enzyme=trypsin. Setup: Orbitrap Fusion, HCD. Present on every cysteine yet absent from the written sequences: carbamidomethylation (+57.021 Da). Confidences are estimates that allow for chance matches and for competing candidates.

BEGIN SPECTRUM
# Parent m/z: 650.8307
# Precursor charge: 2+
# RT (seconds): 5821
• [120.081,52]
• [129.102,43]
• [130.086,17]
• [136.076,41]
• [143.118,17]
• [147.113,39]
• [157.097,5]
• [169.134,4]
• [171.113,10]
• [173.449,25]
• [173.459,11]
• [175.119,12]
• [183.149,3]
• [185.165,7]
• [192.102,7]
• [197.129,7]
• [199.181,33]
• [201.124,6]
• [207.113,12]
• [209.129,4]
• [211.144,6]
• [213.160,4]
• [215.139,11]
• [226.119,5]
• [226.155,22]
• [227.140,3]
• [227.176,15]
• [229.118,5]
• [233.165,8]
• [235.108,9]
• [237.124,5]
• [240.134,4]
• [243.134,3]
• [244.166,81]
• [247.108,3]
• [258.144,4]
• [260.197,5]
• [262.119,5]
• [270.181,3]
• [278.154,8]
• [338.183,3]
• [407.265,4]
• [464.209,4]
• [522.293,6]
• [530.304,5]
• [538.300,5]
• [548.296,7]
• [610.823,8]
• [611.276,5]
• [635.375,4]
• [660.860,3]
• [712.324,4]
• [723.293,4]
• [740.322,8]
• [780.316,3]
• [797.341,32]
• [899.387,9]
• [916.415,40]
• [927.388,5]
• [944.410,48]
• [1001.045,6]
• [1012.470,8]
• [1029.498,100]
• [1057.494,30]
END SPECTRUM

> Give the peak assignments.
120.081 is F immonium, 129.102 is y1-H2O, 130.086 is y1-NH3, 147.113 is y1, 226.155 is y2-H2O, 227.140 is y2-NH3, 244.166 is y2, 464.209 is b3, 611.276 is b4, 712.324 is a5, 723.293 is b5-NH3, 740.322 is b5, 780.316 is b6-NH3, 797.341 is b6, 916.415 is a7, 927.388 is b7-NH3, 944.410 is b7, 1029.498 is a8, 1057.494 is b8

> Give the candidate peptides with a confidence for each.
RFCFEGFLPK (confident)